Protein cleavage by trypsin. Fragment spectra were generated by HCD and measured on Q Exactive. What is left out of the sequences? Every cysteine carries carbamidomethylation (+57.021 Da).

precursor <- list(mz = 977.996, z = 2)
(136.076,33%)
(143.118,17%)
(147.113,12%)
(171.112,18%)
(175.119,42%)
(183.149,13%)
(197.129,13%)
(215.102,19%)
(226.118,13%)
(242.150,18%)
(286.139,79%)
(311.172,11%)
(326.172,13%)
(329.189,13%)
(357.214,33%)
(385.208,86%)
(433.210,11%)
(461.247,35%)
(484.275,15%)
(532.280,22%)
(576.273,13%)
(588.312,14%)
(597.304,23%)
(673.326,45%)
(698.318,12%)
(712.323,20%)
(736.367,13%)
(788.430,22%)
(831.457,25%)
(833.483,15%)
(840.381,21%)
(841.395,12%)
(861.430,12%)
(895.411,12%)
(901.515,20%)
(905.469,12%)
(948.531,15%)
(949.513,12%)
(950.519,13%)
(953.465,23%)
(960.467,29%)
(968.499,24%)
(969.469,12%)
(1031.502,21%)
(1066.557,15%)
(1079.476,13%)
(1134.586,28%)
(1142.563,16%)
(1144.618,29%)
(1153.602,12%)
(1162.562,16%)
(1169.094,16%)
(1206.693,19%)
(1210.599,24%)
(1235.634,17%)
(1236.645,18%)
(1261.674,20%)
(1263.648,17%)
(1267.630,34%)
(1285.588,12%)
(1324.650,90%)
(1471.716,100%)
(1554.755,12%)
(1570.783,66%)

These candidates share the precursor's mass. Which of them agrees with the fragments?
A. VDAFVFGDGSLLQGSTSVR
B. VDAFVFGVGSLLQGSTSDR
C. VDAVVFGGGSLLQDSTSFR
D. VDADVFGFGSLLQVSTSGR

Answer: C

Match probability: 99%
Fragment ions:
| m/z | ion |
|---|---|
| 175.119 | y1 |
| 597.304 | y5 |
| 712.323 | y6 |
| 840.381 | y7 |
| 953.465 | y8 |
| 1066.557 | y9 |
| 1153.602 | y10 |
| 1210.599 | y11 |
| 1267.630 | y12 |
| 1324.650 | y13 |
| 1471.716 | y14 |
| 736.367 | y14²⁺ |
| 1570.783 | y15 |
| 215.102 | b2 |
| 286.139 | b3 |
| 385.208 | b4 |
| 484.275 | b5 |
| 357.214 | a4 |
| 969.469 | precursor-NH3²⁺ |
| 143.118 | internal AV-CO |
| 171.112 | internal AV |
| 242.150 | internal LQ |